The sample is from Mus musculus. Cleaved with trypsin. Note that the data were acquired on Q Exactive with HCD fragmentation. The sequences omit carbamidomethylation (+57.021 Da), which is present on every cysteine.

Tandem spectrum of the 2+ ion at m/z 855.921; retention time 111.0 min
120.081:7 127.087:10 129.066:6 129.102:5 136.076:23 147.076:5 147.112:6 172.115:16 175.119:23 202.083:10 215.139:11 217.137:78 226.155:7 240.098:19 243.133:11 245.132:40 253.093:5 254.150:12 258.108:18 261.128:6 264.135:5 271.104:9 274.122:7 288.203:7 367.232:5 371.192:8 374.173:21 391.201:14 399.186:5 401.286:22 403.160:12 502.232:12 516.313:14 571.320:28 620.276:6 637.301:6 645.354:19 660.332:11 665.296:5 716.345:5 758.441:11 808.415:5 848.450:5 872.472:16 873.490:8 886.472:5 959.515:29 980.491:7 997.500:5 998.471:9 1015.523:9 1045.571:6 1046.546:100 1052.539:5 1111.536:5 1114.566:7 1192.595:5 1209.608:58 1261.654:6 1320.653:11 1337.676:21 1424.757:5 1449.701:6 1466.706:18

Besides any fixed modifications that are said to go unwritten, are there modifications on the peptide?
The answer is no.

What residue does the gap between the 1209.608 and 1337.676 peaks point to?
The gap amounts to 128.068; the matching residue is glutamine (Q) at residue mass 128.059.

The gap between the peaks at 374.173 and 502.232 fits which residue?
The peaks are 128.059 apart, matching glutamine (Q) with residue mass 128.059.

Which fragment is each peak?
1046.546 = y9; 217.137 = a2; 1209.608 = y10; 245.132 = b2; 959.515 = y8; 175.119 = y1; 136.076 = immonium Y; 401.286 = y3; 374.173 = b3; 1337.676 = y11; 645.354 = y5; 240.098 = internal EQ-H2O; 258.108 = internal EQ; 1466.706 = y12; 516.313 = y4; 502.232 = b4; 215.139 = internal LE-CO; 660.332 = y11-H2O²⁺; 758.441 = y6; 243.133 = internal LE; 1320.653 = y11-NH3; 202.083 = internal SN; 371.192 = internal LEQ; 288.203 = y2; 637.301 = a5; 1192.595 = y10-NH3; 665.296 = b5

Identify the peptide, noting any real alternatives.
MLEQYSSNLEDLIR
Probability: 99%